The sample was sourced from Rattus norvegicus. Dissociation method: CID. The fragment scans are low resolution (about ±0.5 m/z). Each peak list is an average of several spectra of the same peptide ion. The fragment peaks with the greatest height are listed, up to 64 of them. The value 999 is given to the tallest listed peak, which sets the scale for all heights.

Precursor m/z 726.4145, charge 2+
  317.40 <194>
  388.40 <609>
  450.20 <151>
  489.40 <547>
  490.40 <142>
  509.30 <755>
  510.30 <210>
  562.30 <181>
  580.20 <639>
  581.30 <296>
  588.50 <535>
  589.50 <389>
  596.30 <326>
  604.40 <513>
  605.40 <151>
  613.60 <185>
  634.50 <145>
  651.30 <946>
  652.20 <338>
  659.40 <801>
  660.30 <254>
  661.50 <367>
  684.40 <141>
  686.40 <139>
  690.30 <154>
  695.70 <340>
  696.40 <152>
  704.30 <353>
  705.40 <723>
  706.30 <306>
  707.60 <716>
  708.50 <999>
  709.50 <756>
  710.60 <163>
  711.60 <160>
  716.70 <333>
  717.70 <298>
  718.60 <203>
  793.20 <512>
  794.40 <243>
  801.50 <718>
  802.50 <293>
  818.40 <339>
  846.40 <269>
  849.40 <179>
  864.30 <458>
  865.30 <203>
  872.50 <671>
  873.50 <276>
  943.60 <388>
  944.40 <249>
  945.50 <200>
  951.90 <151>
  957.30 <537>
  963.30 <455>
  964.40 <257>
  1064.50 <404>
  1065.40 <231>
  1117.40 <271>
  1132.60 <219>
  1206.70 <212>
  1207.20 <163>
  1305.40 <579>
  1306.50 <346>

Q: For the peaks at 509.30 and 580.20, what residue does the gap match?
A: The interval measures 70.90 and matches alanine (A), residue mass 71.04.

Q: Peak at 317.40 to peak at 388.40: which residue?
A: Observed 71.00, residue mass 71.04, matched to alanine (A).

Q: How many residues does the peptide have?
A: Length: 16 residues.

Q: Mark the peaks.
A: 317.40 y3 | 388.40 y4 | 489.40 y5 | 490.40 y5+i | 509.30 b5 | 510.30 b5+i | 562.30 b6-H2O | 580.20 b6 | 581.30 b6+i | 588.50 y6 | 634.50 b7-NH3 | 651.30 b7 | 652.20 b7+i | 659.40 y7 | 660.30 y7+i | 801.50 y9 | 802.50 y9+i | 846.40 b10-H2O | 864.30 b10 | 865.30 b10+i | 872.50 y10 | 873.50 y10+i | 943.60 y11 | 944.40 y11+i | 1064.50 b12 | 1065.40 b12+i | 1206.70 b14

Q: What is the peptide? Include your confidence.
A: Q(pyro)GLNLAAAAAVTAAVK
Confidence in the match: very strong
Could also be: none close

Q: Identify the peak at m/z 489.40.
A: The ion at m/z 489.40 is y5, corresponding to the last 5 residues (TAAVK), charge 1+.

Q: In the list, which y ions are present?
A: y3, y4, y5, y6, y7, y9, y10 and y11.